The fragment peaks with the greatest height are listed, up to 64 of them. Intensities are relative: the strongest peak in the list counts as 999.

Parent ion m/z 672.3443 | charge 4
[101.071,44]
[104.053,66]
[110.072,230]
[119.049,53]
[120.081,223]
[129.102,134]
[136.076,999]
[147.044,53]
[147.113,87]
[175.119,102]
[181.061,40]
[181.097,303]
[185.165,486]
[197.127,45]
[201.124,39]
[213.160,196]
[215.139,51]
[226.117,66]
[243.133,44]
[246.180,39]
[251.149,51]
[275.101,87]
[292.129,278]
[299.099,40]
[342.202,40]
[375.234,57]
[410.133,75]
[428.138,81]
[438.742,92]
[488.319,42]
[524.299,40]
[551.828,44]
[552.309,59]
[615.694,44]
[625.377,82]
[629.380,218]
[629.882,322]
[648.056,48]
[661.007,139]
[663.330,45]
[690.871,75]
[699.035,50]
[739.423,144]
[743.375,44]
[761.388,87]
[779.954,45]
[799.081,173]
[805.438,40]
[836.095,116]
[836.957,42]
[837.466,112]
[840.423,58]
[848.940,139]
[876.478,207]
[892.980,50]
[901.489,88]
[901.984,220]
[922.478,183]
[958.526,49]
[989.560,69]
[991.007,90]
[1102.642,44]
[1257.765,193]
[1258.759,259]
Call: YQLGMLHFSTQYDLLHNHLTVR
Probability correct: 99%
Competing matches: n/a
PTMs: none
Molecular formula: C122H184N34O33S
Calculated monoisotopic mass: 2685.3486 Da
Precursor mass error: -0.2 ppm
Bond coverage: 14 of 21
Protein: Synaptotagmin-17 (Syt17, Q920M7)
Location: 179-200
Peak annotations: [(101.071, "imm(Q)"), (104.053, "imm(M)"), (110.072, "imm(H)"), (120.081, "imm(F)"), (136.076, "imm(Y)"), (175.119, "y1+"), (197.127, "LT-H2O internal"), (201.124, "TV internal"), (215.139, "LT internal"), (251.149, "LH internal"), (275.101, "b2-NH3+"), (292.129, "b2+"), (342.202, "DLL internal"), (375.234, "y3+"), (438.742, "y7++"), (488.319, "y4+"), (551.828, "y9++"), (625.377, "y5+"), (661.007, "y16+++"), (690.871, "y11++"), (739.423, "y6+"), (761.388, "y19+++"), (799.081, "y20+++"), (840.423, "y14-NH3++"), (848.940, "y14++"), (876.478, "y7+"), (922.478, "y15++"), (989.560, "y8+"), (991.007, "y16++"), (1102.642, "y9+")]

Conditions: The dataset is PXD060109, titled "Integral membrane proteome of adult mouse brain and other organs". Taxon: Mus musculus. Sample details: genotype: wild type; material: forebrain; extract: integral membrane fraction (carbonate-extracted); time: adult. The protease used was trypsin.